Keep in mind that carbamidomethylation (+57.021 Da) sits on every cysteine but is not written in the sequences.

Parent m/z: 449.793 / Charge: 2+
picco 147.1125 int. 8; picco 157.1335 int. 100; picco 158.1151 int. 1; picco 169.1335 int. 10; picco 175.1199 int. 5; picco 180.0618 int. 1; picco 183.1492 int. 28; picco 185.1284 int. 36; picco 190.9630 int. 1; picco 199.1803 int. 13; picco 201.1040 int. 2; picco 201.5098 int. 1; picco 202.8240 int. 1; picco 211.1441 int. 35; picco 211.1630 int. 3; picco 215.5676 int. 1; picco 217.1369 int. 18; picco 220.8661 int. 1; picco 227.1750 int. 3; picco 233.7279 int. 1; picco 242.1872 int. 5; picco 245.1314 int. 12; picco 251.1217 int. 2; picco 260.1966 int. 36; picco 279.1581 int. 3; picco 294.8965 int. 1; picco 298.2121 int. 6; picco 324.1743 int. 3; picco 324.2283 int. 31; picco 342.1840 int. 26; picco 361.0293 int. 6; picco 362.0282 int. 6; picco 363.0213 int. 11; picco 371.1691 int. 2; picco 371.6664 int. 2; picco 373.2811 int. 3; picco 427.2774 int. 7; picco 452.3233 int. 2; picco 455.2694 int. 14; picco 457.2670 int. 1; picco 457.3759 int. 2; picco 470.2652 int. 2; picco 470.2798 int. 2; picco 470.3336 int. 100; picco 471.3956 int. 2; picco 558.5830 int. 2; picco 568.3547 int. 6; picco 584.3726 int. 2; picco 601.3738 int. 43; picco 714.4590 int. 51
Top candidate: ALIMPILK (secure, 99%)
Modified residues: none
Formula: C43H79N9O9S
Protein match: BLUF domain-containing protein (B9G79_14655, A0A1Z3NB84)
Location: 125-132
Observed mass: 897.571 Da
Annotated peaks: [(470.33, "y4"), (157.13, "a2"), (714.46, "y6"), (601.37, "y5"), (260.20, "y2"), (185.13, "b2"), (211.14, "internal PI"), (324.23, "internal PIL"), (183.15, "internal PI-CO"), (342.18, "internal IMP"), (217.14, "internal IM-CO"), (455.27, "internal LIMP"), (199.18, "internal LI-CO"), (245.13, "internal IM"), (147.11, "y1"), (298.21, "b3"), (242.19, "y2-H2O"), (227.18, "internal LI"), (373.28, "y3"), (452.32, "y4-H2O")]

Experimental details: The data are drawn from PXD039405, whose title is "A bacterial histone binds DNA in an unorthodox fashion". Recorded for this sample: organism: Bdellovibrio bacteriovorus; material: cells; extract: whole cell extract; method: Q Exactive, HCD, 120 min gradient. Protein cleavage by trypsin. Fragmentation type: HCD.